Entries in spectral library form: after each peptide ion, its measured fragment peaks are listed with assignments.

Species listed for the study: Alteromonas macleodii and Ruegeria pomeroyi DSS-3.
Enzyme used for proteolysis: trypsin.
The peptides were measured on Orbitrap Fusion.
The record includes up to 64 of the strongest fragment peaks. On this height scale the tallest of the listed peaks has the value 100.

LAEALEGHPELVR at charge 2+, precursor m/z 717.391
155.081 <6>  157.133 <37>[a2]  173.092 <18>[internal AE-CO]  173.128 <6>  175.119 <33>[y1]  185.128 <62>[b2]
195.089 <6>[internal GH]  201.087 <41>[internal AE]  201.122 <5>  215.102 <14>  227.102 <11>[internal PE]  243.133 <7>[internal LE]
272.124 <26>[internal AEA]  274.188 <5>[y2]  286.140 <27>  296.160 <6>[b3-H2O]  298.212 <5>  300.155 <13>[internal LEG]
314.171 <46>[b3]  340.187 <10>[internal PEL]  357.213 <9>[a4]  365.197 <5>  375.716 <6>[y6++]  385.207 <37>[b4]
387.271 <12>[y3]  390.210 <10>  399.225 <6>  413.243 <5>  425.181 <5>  446.272 <13>
453.270 <5>  468.749 <7>[y8++]  470.303 <6>  498.294 <5>[b5]  525.291 <12>[y9++]  560.808 <18>[y10++]
596.340 <8>[y5-NH3]  603.360 <10>  613.366 <100>[y5]  616.331 <10>[y11-H2O++]  625.329 <14>[y11++]  632.336 <7>
649.289 <12>  660.847 <9>[y12++]  661.349 <11>[y12++ 13C]  720.322 <13>  729.389 <17>  750.425 <24>[y6]
789.391 <9>  790.420 <10>[y7-NH3]  793.426 <10>  807.446 <82>[y7]  821.412 <9>[b8]  849.368 <13>
918.481 <13>  920.404 <28>  936.489 <75>[y8]  989.521 <8>  1033.492 <14>  1049.572 <41>[y9]
1060.557 <5>  1120.616 <27>[y10]  1249.654 <15>[y11]  1320.702 <5>[y12]
Est. probability: 0.99

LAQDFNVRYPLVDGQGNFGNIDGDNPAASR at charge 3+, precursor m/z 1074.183
157.133 <13>[a2]  172.072 <6>[internal GN]  175.119 <23>[y1]  183.149 <8>[internal PL-CO]  185.128 <13>[b2]  186.087 <8>[internal GQ]
211.143 <11>[internal PL]  244.092 <15>[internal QD]  262.119 <9>[internal FN]  262.151 <32>[y2]  283.104 <7>  313.186 <8>[b3]
315.129 <7>[internal AQD]  319.140 <11>[internal GNF]  333.188 <27>[y3]  404.226 <8>[y4]  425.241 <10>[internal PLVD]  428.214 <12>[b4]
501.278 <62>[y5]  615.321 <73>[y6]  730.343 <9>[y7]  744.405 <9>  787.369 <84>[y8]  902.394 <100>[y9]
944.491 <30>[b8]  987.496 <8>  994.492 <6>  1015.478 <38>[y10]  1079.562 <17>[a9]  1104.568 <9>
1105.586 <7>  1107.557 <36>[b9]  1129.527 <26>[y11]  1169.525 <11>[y12-NH3]  1186.543 <90>[y12]  1217.086 <9>[y23++]
1218.573 <7>  1219.606 <7>  1251.649 <8>  1275.613 <8>  1289.697 <9>[a11]  1315.631 <7>
1317.691 <22>[b11]  1319.677 <7>  1324.140 <9>  1333.611 <29>[y13]  1347.668 <6>  1388.776 <13>[a12]
1389.760 <11>  1397.677 <8>  1416.762 <28>[b12]  1417.764 <30>[b12 13C]  1433.735 <7>  1447.666 <11>[y14]
1455.177 <11>  1504.672 <22>[y15]  1531.790 <30>[b13]  1588.801 <10>[b14]  1589.811 <11>[b14 13C]  1688.859 <7>
1689.794 <15>  1690.757 <12>  1716.870 <10>[b15]  1804.785 <9>[y18]
Est. probability: 0.99

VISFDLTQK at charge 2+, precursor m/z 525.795
157.133 <28>  158.092 <5>  159.076 <24>  159.091 <8>  171.112 <5>  173.129 <5>
175.119 <31>  185.129 <19>  185.165 <100>[a2]  187.071 <17>  187.144 <13>  197.128 <5>
199.180 <5>  200.139 <4>  201.087 <4>  201.123 <10>  207.113 <13>  212.102 <5>
213.159 <22>[b2]  215.138 <7>  219.080 <4>  230.113 <7>  233.164 <7>  235.107 <29>
240.134 <6>  244.166 <8>  257.160 <10>[y2-H2O]  258.144 <14>[y2-NH3]  263.103 <12>  275.171 <13>[y2]
288.202 <5>  306.159 <10>  312.154 <5>[internal DLT-H2O]  330.165 <4>[internal DLT]  350.134 <28>[internal SFD]  374.213 <5>
376.220 <23>[y3]  402.247 <6>  463.224 <6>  466.253 <5>  473.284 <8>  489.304 <14>[y4]
492.222 <20>  496.834 <4>  546.253 <6>  563.303 <5>  564.263 <5>  568.283 <7>
586.373 <9>  588.325 <5>  604.331 <12>[y5]  607.246 <14>  645.346 <21>  657.404 <7>
658.417 <4>  732.378 <54>  751.398 <8>[y6]  754.316 <22>  786.447 <5>  820.415 <6>[y7-H2O]
838.429 <62>[y7]  863.420 <13>  867.400 <24>  951.508 <7>[y8]
Est. probability: 0.99

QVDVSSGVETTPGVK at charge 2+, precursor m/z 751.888
152.056 <5>  155.082 <10>[internal PG]  155.118 <6>  175.119 <4>  182.129 <18>  183.113 <38>
187.108 <15>[internal VS]  196.145 <4>  197.128 <6>  200.139 <54>[a2]  201.087 <4>  204.134 <6>
210.124 <11>[b2-H2O]  211.108 <17>[b2-NH3]  214.155 <14>  215.103 <4>[internal VD]  226.154 <5>  228.134 <17>[b2]
242.151 <5>  246.182 <3>[y2]  254.150 <10>[internal PGV]  275.171 <9>  284.124 <3>[internal DVS-H2O]  302.135 <5>[internal DVS]
303.203 <5>[y3]  315.130 <3>  325.151 <33>[b3-H2O]  326.132 <26>[b3-NH3]  343.161 <23>[b3]  374.239 <6>
382.245 <3>[y4-H2O]  396.225 <8>  397.207 <20>  400.255 <100>[y4]  414.240 <5>  424.221 <12>[b4-H2O]
425.204 <13>[b4-NH3]  442.233 <6>[b4]  494.225 <6>  501.304 <14>[y5]  512.236 <10>[b5-NH3]  601.365 <4>
602.354 <16>[y6]  610.280 <3>  611.287 <4>  644.287 <4>  655.302 <4>[b7-H2O]  716.391 <5>
717.398 <8>  731.392 <17>[y7]  742.883 <23>[precursor-H2O++]  806.395 <4>  830.463 <7>[y8]  873.482 <7>
883.412 <3>[b9-H2O]  887.484 <23>[y9]  974.515 <29>[y10]  1043.534 <5>[y11-H2O]  1061.547 <54>[y11]  1085.505 <4>[b11-H2O]
1160.614 <13>[y12]  1239.581 <4>[b13-H2O]  1258.642 <5>  1275.644 <32>[y13]
Est. probability: 0.99